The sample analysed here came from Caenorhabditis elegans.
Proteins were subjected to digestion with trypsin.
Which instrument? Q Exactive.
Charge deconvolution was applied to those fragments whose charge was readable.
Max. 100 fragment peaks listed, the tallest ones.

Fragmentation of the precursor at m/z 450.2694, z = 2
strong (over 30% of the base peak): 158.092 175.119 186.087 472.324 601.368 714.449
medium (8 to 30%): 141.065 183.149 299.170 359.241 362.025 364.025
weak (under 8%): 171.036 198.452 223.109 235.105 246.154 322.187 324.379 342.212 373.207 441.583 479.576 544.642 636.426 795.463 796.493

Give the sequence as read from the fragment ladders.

In neutral form, the 2+ precursor at m/z 450.2694 has a mass of 898.524 Da.

y ions, from the C-terminus, starting at water plus a proton (19.018):
y1 175.119: +156.101 = R
y2 246.154: +71.035 = A
y3 359.241: +113.087 = L/I
y4 472.324: +113.083 = L/I
y5 601.368: +129.044 = E
y6 714.449: +113.081 = L/I
MH+ exceeds the last y ion by 185.08, corresponding to maybe A + N, or G + Q; order not shown

b series, N-terminal residue first, counted from a proton (1.007):
b2 186.087: +185.080 = maybe A + N, or G + Q; order not shown
b3 299.170: +113.083 = L/I

That gives <gap 185.080>LELLAR; these steps do not settle the rest. Leu and Ile weigh the same, so both are written L.

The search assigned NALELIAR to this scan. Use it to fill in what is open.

185.080 = NA (calculated 185.080)
Calculated mass 898.524 Da; observed 898.524 Da.

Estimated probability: 99%
Fragment matches:
a(2) 158.092
y(1) 175.119
b(2) 186.087
y(2) 246.154
b(3) 299.170
y(3)-NH3 342.212
y(3) 359.241
y(4) 472.324
y(5) 601.368
y(6) 714.449